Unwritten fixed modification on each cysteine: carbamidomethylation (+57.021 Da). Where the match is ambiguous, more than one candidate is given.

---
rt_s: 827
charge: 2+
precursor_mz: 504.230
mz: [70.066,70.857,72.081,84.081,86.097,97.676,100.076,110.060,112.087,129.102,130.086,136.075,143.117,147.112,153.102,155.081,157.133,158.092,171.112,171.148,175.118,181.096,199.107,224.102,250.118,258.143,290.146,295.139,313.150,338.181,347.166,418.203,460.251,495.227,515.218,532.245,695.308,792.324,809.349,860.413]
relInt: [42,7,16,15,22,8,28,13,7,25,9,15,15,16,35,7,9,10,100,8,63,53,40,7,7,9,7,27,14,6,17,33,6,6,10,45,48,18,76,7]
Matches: {"(+26)-ATNYNAGDR": 0.90}
Intensity explained: 70%
Backbone bonds with an ion: 7 of 8
Protein: Lysozyme C (LYZ, P61626)
Residues: 60-68
Precursor neutral mass: 1006.445 Da
Residues whose order the peaks leave open: A1-T2
Fragment assignments: 70.066 is a1 | 112.087 is imm. R-NH3 | 136.075 is imm. Y | 158.092 is y1-NH3 | 171.112 is a2 | 175.118 is y1 | 181.096 is b2-H2O | 199.107 is b2 | 290.146 is y2 | 295.139 is b3-H2O | 313.150 is b3 | 347.166 is y3 | 418.203 is y4 | 495.227 is precursor-H2O^2+ | 515.218 is y5-NH3 | 532.245 is y5 | 695.308 is y6 | 792.324 is y7-NH3 | 809.349 is y7

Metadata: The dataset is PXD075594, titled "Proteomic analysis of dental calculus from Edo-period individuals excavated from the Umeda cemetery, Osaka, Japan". Sample: Homo sapiens. Conditions of this sample: material: dental calculus (archaeological). enzyme=trypsin. MS instrument: Q Exactive Plus | fragmentation: HCD.